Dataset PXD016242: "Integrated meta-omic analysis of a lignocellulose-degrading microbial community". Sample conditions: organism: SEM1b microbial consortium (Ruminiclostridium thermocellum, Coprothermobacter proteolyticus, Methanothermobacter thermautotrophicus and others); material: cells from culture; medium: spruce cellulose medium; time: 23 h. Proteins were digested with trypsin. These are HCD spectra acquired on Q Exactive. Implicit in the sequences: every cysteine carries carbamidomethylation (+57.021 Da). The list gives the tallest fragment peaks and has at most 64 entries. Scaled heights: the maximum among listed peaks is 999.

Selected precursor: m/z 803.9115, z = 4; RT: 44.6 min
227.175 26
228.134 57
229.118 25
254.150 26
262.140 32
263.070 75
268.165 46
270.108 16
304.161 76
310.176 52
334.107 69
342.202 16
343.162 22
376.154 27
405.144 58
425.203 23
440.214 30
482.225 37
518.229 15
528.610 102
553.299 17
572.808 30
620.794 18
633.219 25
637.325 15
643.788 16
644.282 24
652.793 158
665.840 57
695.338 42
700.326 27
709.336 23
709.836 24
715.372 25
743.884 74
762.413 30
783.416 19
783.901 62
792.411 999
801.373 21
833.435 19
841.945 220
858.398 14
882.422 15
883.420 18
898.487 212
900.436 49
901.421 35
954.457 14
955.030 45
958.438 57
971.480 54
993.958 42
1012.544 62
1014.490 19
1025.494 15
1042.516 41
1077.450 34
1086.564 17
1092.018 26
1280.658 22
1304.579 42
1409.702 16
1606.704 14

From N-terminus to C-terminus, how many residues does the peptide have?
A total of 30 residues.

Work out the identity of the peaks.
- y2 +ER, 304.161
- y10++, 572.808
- y11++ +E, 637.325
- y12++ +G, 665.840
- y13++ +V, 715.372
- y14++ +G, 743.884
- y15++ +P, 792.411
- y15+++, 528.610
- y16++ +V, 841.945
- y17++ +L, 898.487
- y18++ +L, 955.030
- y19++ +D, 1012.544
- b2 +LN, 228.134
- b3 +D, 343.162
- b6 +DNK, 700.326
- b7 +T, 801.373
- b8 +V, 900.436
- b9 +A, 971.480
- b10 +A, 1042.516
- b12 +M(ox)D, 1304.579
- b12++, 652.793
- b13++ +L, 709.336
- y9-NH3, 1014.490
- y15-NH3++, 783.901
- y16-NH3++, 833.435
- b8-NH3, 883.420
- b9-NH3, 954.457
- b10-NH3, 1025.494
- b12-H2O++, 643.788
- b12-NH3++, 644.282
- internal LL, 227.175
- internal DL, 229.118
- internal VPG, 254.150
- internal M(ox)D, 263.070
- internal AM(ox)D, 334.107
- internal DLL, 342.202
- internal M(ox)DL, 376.154
- internal AAM(ox)D, 405.144
- internal PGVGE, 440.214
- internal PGVGEI, 553.299
- b13++ isotope, 709.836

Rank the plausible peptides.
{"LNDDNKTVAAM(ox)DLLVPGVGEIIGGSQREER": "99%"}

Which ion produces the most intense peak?
Peak at m/z 792.411, assigned y15++: the last 15 residues (PGVGEIIGGSQREER), charge 2+.

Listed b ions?
b2, b3, b6, b7, b8, b9, b10, b12 and b13.